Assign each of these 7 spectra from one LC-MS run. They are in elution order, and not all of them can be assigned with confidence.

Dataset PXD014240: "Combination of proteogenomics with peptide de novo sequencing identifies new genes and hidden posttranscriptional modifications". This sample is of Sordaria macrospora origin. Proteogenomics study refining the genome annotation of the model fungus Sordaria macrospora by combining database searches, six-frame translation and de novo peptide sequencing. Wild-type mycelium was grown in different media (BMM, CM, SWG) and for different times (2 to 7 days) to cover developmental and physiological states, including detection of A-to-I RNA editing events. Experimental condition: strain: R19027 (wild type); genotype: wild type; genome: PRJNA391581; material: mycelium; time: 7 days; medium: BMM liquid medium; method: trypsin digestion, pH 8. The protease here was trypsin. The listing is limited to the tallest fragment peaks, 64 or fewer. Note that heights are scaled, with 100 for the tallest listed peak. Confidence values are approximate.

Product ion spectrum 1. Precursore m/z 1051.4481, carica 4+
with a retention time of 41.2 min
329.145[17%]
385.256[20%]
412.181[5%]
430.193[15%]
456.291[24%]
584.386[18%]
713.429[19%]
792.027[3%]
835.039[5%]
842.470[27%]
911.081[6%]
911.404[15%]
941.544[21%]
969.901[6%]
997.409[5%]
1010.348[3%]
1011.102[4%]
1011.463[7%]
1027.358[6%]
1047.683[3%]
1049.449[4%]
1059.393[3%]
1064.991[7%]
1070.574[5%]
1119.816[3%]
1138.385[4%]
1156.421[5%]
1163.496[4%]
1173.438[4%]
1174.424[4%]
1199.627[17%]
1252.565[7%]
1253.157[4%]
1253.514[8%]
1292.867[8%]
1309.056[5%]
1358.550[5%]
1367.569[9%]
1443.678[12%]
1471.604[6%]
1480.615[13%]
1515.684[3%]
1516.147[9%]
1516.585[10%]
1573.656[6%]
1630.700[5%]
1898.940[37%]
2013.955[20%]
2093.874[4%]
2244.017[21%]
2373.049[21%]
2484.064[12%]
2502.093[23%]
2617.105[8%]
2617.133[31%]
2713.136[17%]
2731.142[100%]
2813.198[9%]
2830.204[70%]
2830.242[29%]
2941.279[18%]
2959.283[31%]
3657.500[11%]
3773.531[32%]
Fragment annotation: 329.15 (b3), 385.26 (y3), 412.18 (b4-H2O), 430.19 (b4), 456.29 (y4), 584.39 (y5), 713.43 (y6), 842.47 (y7), 911.08 (y23^3+), 941.54 (y8), 1059.39 (b10), 1064.99 (y18^2+), 1070.57 (y9), 1156.42 (b11-NH3), 1173.44 (b11), 1199.63 (y10), 1309.06 (y22^2+), 1443.68 (y12), 1515.68 (y26^2+), 1898.94 (y16), 2013.96 (y17), 2244.02 (y19), 2373.05 (y20), 2484.06 (y21-H2O), 2502.09 (y21), 2617.13 (y22), 2713.14 (y23-H2O), 2731.14 (y23), 2813.20 (y24-NH3), 2830.24 (y24), 2941.28 (y25-H2O), 2959.28 (y25), 3773.53 (y33)
Candidate sequences:
- AEQTN[Deamidated]GDNNNNAEVNDEEDDDLRADEDEEVEEKAPIR 50%
- AEQTNGDN[Deamidated]NNNAEVNDEEDDDLRADEDEEVEEKAPIR 15%
- AEQTNGDNN[Deamidated]NNAEVNDEEDDDLRADEDEEVEEKAPIR 15%
- AEQTNGDNNN[Deamidated]NAEVNDEEDDDLRADEDEEVEEKAPIR 10%
These differ only in where the modification sits.
Protein match: Uncharacterized protein (SMACR_07064, A0A8S9A0S4) | Taxon: Sordaria macrospora

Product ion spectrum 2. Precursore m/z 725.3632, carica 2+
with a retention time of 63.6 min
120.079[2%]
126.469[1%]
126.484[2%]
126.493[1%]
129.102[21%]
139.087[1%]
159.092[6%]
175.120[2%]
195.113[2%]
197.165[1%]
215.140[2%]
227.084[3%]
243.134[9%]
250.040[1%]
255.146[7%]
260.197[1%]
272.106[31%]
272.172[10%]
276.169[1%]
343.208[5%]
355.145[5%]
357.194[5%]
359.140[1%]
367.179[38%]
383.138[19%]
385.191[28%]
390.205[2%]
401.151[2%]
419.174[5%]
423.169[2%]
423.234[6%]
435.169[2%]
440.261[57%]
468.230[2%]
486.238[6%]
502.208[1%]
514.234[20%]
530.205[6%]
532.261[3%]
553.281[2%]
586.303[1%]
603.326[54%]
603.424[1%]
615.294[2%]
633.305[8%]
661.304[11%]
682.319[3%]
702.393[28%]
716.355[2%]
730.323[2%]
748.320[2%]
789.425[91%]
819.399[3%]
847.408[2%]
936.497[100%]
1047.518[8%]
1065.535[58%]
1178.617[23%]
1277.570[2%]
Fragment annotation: 120.08 (imm(F)), 175.12 (y1), 215.14 (int. LE-CO), 243.13 (int. LE), 255.15 (y2-NH3), 272.11 (b2), 272.17 (y2), 343.21 (y3), 357.19 (a3), 367.18 (b3-H2O), 385.19 (b3), 390.21 (int. LEF), 423.23 (y4-NH3), 440.26 (y4), 486.24 (a4), 514.23 (b4), 586.30 (y5-NH3), 603.33 (y5), 633.31 (a5), 661.30 (b5), 702.39 (y6), 716.36 (precursor-H2O^2+), 730.32 (b6-H2O), 789.43 (y7), 847.41 (b7), 936.50 (y8), 1047.52 (y9-H2O), 1065.54 (y9), 1178.62 (y10)
Candidate sequences:
- C[Pyro-carbamidomethyl]KLEFSVYPAPR 75%

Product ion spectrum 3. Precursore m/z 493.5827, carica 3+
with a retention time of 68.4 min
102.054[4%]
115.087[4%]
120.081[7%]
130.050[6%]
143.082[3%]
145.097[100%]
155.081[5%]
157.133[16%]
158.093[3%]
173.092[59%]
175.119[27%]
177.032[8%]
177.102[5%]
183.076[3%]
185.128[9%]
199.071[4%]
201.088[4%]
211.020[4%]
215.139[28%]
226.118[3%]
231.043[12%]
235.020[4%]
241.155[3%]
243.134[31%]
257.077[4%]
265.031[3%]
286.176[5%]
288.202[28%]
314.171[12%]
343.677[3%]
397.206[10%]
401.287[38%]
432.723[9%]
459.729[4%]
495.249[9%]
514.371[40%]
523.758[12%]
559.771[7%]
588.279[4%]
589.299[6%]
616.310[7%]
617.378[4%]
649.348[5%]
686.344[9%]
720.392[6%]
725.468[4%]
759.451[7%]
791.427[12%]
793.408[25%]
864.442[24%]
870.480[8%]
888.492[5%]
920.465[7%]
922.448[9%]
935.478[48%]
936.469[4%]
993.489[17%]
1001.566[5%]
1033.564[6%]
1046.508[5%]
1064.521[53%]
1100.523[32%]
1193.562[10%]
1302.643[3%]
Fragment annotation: 102.05 (imm(E)), 115.09 (int. AA-CO), 143.08 (int. AA), 145.10 (a2), 155.08 (b2-H2O), 157.13 (int. AI-CO), 158.09 (y1-NH3), 173.09 (b2), 175.12 (y1), 183.08 (int. EA-H2O), 185.13 (int. AI), 201.09 (int. EA), 215.14 (int. IE-CO), 243.13 (int. IE), 286.18 (b3), 288.20 (y2), 314.17 (int. AIE), 397.21 (b4-H2O), 401.29 (y3), 514.37 (y4), 588.28 (y8-H2O^2+), 922.45 (y5), 993.49 (y6), 1064.52 (y7), 1193.56 (y8)
Candidate sequences:
- TAIEAAC[Glutathione]LLLR 90%
Monoisotopic mass: 1477.7269 Da | Intensity explained: 61% | Protein match: T-complex protein 1 subunit gamma (SMACR_02519, A0A8S8ZL63) | Taxon: Sordaria macrospora | Residues whose order the peaks leave open: T1-A2

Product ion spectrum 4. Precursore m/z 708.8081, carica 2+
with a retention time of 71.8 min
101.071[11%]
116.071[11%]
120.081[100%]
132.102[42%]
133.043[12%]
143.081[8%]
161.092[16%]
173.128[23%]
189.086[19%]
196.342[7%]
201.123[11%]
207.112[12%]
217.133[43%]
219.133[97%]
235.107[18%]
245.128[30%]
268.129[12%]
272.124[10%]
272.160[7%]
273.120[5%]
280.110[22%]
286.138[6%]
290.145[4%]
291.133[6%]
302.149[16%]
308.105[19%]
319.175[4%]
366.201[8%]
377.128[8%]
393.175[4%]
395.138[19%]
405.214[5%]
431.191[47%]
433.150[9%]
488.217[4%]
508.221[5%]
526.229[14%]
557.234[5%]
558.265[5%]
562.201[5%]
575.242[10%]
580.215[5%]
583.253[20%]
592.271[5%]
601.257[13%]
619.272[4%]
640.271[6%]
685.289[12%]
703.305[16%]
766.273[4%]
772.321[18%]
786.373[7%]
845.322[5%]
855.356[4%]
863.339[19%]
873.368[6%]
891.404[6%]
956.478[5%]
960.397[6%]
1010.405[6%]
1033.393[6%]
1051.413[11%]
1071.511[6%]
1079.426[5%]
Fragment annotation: 101.07 (imm(Q)), 120.08 (imm(F)), 132.10 (y1), 133.04 (imm(C(cam))), 161.09 (a2), 189.09 (b2), 201.12 (y2-H2O), 207.11 (int. FS-CO), 217.13 (int. PF-CO), 219.13 (y2), 235.11 (int. FS), 245.13 (int. PF), 268.13 (b3-H2O), 273.12 (int. GSQ), 280.11 (int. C[Carbamidomethyl]F-CO), 286.14 (b3), 302.15 (int. PFG), 308.11 (int. C[Carbamidomethyl]F), 366.20 (y3), 377.13 (int. C[Carbamidomethyl]FS-H2O), 395.14 (int. C[Carbamidomethyl]FS), 431.19 (int. PFGE), 433.15 (int. GSQC[Carbamidomethyl]), 508.22 (y4-H2O), 526.23 (y4), 575.24 (int. PFGEGS), 601.26 (b6-H2O), 619.27 (b6), 873.37 (b9-H2O), 1033.39 (b10-H2O), 1051.41 (b10)
Candidate sequences:
- STPFGEGSQC[Carbamidomethyl]FSL 99%
Monoisotopic mass: 1415.6027 Da | Intensity explained: 71% | Protein match: AA1-like domain-containing protein (SMACR_04579, A0A8S9A4B2) | Taxon: Sordaria macrospora | Specificity: one end was not made by the enzyme | Residues whose order the peaks leave open: S1-T2, F4-E6, G7-Q9

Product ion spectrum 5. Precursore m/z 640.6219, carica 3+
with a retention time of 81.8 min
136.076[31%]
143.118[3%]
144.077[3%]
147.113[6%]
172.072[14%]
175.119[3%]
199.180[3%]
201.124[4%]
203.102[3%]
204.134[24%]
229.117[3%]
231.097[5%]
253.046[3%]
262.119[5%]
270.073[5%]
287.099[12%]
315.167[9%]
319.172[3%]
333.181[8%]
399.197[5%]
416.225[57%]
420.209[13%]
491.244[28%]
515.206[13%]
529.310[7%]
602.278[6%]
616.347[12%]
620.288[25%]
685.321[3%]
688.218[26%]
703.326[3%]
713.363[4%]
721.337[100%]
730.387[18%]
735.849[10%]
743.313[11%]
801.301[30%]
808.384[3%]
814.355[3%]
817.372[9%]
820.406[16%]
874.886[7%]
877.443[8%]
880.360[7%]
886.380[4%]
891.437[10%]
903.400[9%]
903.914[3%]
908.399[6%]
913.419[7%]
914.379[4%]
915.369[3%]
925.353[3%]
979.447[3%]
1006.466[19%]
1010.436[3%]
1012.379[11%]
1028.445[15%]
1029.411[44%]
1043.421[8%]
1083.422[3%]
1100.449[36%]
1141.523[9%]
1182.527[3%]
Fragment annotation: no assignments
Candidate sequences: unidentified

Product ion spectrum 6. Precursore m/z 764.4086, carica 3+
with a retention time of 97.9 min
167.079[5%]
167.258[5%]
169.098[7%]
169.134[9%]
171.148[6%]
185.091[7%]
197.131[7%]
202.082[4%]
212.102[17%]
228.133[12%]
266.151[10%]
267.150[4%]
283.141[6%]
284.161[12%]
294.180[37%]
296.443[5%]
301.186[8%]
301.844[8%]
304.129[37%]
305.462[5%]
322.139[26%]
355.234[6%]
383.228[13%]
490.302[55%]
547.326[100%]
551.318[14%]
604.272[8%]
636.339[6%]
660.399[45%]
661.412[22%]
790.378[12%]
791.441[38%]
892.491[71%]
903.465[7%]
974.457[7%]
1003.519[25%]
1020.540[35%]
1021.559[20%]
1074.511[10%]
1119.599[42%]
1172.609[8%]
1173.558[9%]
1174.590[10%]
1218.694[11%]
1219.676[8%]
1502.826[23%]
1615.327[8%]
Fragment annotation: 167.08 (int. PS-H2O), 169.10 (int. PA), 185.09 (int. PS), 197.13 (y3^2+), 202.08 (int. SN), 212.10 (int. NP), 228.13 (int. VQ), 266.15 (int. PAP), 283.14 (int. NPA), 284.16 (int. PSV), 294.18 (y2), 304.13 (b3-H2O), 322.14 (b3), 383.23 (int. PSVV), 490.30 (y4), 547.33 (y5), 551.32 (y10-H2O^2+), 604.27 (b6-H2O), 660.40 (y6), 790.38 (b8), 791.44 (y7), 892.49 (y8), 974.46 (b10), 1003.52 (y9-NH3), 1020.54 (y9), 1172.61 (b12), 1218.69 (y11)
Candidate sequences:
- SSFVSNPAPSVVVQTMLGPVFK 99%
Monoisotopic mass: 2290.2031 Da | Intensity explained: 74% | Protein match: Translation elongation factor IF5A C-terminal domain-containing protein (SMACR_01601, A0A8S8ZZ67) | Taxon: Sordaria macrospora | Specificity: one end was not made by the enzyme | Residues whose order the peaks leave open: S1-F3, V4-A8, P9-S10, F21-K22

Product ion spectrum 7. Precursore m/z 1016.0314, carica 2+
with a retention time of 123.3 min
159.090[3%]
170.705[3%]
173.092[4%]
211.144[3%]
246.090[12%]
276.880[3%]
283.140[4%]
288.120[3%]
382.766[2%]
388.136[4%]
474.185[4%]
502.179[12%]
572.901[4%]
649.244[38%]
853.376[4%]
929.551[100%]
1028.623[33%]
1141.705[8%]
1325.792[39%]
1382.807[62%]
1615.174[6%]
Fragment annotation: 211.14 (int. PL), 246.09 (int. MN), 388.14 (b3), 474.19 (a4), 502.18 (b4), 649.24 (b5), 929.55 (y8), 1028.62 (y9), 1141.71 (y10), 1325.79 (y12), 1382.81 (y13)
Candidate sequences:
- C[Pyro-carbamidomethyl]IMNFGPSLVPLLQVGFR 35%